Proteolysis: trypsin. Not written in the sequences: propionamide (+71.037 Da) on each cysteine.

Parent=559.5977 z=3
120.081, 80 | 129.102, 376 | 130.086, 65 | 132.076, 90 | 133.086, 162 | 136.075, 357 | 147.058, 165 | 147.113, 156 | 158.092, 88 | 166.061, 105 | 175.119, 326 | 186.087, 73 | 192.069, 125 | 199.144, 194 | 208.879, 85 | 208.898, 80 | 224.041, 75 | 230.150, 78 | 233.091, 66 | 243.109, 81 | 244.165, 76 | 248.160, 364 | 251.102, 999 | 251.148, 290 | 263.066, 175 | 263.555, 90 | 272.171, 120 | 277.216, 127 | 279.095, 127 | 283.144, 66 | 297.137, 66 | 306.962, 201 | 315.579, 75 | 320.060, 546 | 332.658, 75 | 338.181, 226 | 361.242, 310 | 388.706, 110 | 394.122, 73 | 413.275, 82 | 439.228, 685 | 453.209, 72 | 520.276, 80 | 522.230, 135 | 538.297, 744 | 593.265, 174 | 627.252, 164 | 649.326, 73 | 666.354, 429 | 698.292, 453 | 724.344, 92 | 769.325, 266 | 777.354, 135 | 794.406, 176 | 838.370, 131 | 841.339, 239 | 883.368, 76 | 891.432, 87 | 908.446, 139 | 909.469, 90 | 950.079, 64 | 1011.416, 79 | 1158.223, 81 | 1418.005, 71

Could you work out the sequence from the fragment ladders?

The uncharged mass of the precursor at m/z 559.5977 (3+) is 1675.771 Da.

For the y series, read from the C-terminus and start from water plus a proton (19.018):
y1 175.119: +156.101 = R
y3 439.228: +264.109 = a gap, perhaps T + Y
y4 538.297: +99.069 = V
y5 666.354: +128.057 = Q
y6 794.406: +128.052 = Q
y7 908.446: +114.040 = N
From the last y ion up to MH+: 768.33 = a gap of unknown composition

Reading the b ions from the N-terminus, with a proton (1.007) as the start:
b2 251.148: +250.141 = a gap, perhaps H + L/I
b3 338.181: +87.033 = S
b4 453.209: +115.028 = D
b5 627.252: +174.043 = C(+71.04)
b6 698.292: +71.040 = A
b7 769.325: +71.033 = A
b8 883.368: +114.043 = N
b9 1011.416: +128.048 = Q

These steps get as far as {250.141}SDCAANQQV{264.109}R, leaving the gaps open.

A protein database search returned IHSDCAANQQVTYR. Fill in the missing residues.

IH weighs 250.143, for the gap of 250.141.
TY weighs 264.111, for the gap of 264.109.
The whole peptide comes to 1675.774 Da, against 1675.771 measured.

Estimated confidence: 99%
Peak identities:
imm. Y: 136.075
y1-NH3: 158.092
y1: 175.119
AN internal: 186.087
NQ internal: 243.109
b2: 251.148
b3: 338.181
y6-H2O++: 388.706
y3: 439.228
b4: 453.209
y4: 538.297
b5: 627.252
y5-NH3: 649.326
y5: 666.354
b6: 698.292
b7: 769.325
y6: 794.406
b8: 883.368
y7-NH3: 891.432
y7: 908.446
b9: 1011.416